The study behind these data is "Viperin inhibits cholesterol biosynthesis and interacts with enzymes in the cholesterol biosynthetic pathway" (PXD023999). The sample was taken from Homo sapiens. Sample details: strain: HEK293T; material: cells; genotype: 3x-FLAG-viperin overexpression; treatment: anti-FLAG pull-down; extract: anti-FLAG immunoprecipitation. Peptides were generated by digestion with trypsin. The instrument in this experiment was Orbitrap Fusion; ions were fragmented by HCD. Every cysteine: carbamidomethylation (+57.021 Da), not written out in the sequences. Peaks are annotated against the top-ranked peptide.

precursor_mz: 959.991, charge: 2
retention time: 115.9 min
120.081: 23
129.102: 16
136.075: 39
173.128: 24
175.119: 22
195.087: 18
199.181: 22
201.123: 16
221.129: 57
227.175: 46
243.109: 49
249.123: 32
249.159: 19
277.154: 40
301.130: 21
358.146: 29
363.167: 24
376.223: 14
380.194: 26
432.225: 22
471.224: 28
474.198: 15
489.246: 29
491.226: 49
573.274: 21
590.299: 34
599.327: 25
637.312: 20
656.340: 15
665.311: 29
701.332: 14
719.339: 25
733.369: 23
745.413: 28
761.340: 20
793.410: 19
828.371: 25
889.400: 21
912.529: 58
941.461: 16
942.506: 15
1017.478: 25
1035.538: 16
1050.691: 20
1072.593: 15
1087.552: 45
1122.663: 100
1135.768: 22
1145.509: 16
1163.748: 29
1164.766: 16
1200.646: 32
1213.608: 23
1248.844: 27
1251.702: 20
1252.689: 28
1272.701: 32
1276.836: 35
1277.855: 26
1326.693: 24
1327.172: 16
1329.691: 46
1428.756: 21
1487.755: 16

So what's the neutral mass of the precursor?
Multiplying (m/z − 1.00728) by 2 gives a neutral mass of 1917.967 Da.

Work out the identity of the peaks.
221.129 a2, 491.226 b4, 1329.691 y11, 1087.552 y9, 277.154 y2-H2O, 136.075 imm(Y), 590.299 b5, 1200.646 y10, 249.123 b2, 358.146 PEM internal, 489.246 y4, 665.311 PEMIGH internal, 471.224 NQVE internal, 719.339 b6, 363.167 b3, 733.369 y6, 120.081 imm(F), 432.225 y3, 573.274 b5-NH3, 1428.756 y12, 941.461 y8-H2O, 1487.755 b13, 656.340 y11-H2O++, 474.198 b4-NH3, 942.506 b8-H2O, 701.332 b6-H2O

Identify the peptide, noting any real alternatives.
TFNQVEIKPEMIGHYL (confidence 99%)

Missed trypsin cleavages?
Zero missed sites.

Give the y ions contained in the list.
y3, y4, y6, y9, y10, y11 and y12.

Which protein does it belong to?
Small ribosomal subunit protein uS19 (RPS15, P62841), residues 101 to 116.

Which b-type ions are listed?
b2, b3, b4, b5, b6 and b13.